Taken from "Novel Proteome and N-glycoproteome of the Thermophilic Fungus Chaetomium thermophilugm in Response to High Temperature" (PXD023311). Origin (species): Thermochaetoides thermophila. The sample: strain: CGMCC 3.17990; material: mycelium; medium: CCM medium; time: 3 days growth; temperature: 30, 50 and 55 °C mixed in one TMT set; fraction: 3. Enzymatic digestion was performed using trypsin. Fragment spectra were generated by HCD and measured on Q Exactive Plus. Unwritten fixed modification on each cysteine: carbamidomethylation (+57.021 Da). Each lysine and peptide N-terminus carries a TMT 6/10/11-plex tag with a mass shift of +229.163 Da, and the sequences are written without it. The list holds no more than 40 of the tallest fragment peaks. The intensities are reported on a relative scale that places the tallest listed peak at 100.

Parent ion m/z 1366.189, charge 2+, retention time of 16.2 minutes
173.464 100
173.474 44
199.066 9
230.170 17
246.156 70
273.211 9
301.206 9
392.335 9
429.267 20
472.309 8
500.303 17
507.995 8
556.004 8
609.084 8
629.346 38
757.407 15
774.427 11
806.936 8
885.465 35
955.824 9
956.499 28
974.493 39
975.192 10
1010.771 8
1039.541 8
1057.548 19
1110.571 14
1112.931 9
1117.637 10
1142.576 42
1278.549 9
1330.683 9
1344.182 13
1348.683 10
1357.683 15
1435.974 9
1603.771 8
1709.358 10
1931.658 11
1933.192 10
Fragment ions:
| m/z | ion |
|---|---|
| 246.156 | y2 |
| 974.493 | y10 |
| 1142.576 | y12 |
| 301.206 | b1 |
| 429.267 | b2 |
| 500.303 | b3 |
| 629.346 | b4 |
| 757.407 | b5 |
| 885.465 | b6 |
| 956.499 | b7 |
| 1057.548 | b8 |
| 1330.683 | b11 |
| 1039.541 | b8-18 |
| 1110.571 | b9-18 |
| 273.211 | a1 |
| 472.309 | a3 |
| 1357.683 | p-17(2+) |
| 230.170 | tag ion |
Top candidate: AQAEQQATATTSATPAPATTATADAR - 99%
Modifications: only the fixed ones; Elemental formula: C109[13C]4H188N33[15N]O44; Calculated monoisotopic mass: 2730.3623 Da; Bond coverage: 12 of 25; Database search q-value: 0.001; From protein: LsmAD domain-containing protein (CTHT_0015730, G0S224); Protein positions: 594-619; Species: Chaetomium thermophilum; Observed mass: 2730.363 Da; Order not fixed by the main ion series: A9-T11, S12-T14, P15-A16, P17-D24, A25-R26